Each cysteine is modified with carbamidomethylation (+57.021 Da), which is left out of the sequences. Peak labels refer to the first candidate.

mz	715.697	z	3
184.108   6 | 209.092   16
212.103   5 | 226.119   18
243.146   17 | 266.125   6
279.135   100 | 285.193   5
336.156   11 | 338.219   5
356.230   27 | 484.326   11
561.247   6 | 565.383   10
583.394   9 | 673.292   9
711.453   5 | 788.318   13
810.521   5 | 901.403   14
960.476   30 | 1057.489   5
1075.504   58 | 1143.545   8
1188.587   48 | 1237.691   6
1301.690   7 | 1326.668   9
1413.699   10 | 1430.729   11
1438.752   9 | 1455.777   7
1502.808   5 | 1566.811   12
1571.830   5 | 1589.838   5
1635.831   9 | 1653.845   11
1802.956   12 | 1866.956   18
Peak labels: y2 279.135; y3 336.156; b3 285.193; b4 356.230; b5 484.326; b6 583.394; b8 711.453; b9 810.521; b13 1301.690; b14 1438.752; b15 1566.811; b16 1653.845; b19 1866.956; b4-H2O 338.219; b6-H2O 565.383; b13-CH4SO 1237.691; b15-CH4SO 1502.808; b16-CH4SO 1589.838; b16-H2O 1635.831; b19-CH4SO 1802.956; int. GGP 212.103; int. QH 266.125
Potential peptides:
1) KGVAKVGAVDM(ox)TQHQSVGGPY (almost certain)
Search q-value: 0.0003
Taxon: Caenorhabditis elegans
Measured neutral mass: 2144.069 Da
Order not shown by the fragments: K1-V3, G7-A8, D10-Q13, V17-G18, P20-Y21

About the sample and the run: Taxon: Caenorhabditis elegans. The sample: strain: syp-4::ha(ie29); gfp::cosa-1(meIs8); genotype: HA-tagged SYP-4, GFP-tagged COSA-1; material: meiotic nuclei from germline; time: young adult (48 hours after L1); medium: peptone-enriched nematode growth medium with E. coli OP50; treatment: bait: anti-HA antibody (SYP-4::HA); extract: anti-HA immunoprecipitation, in-gel digestion. Digestion was done with chymotrypsin.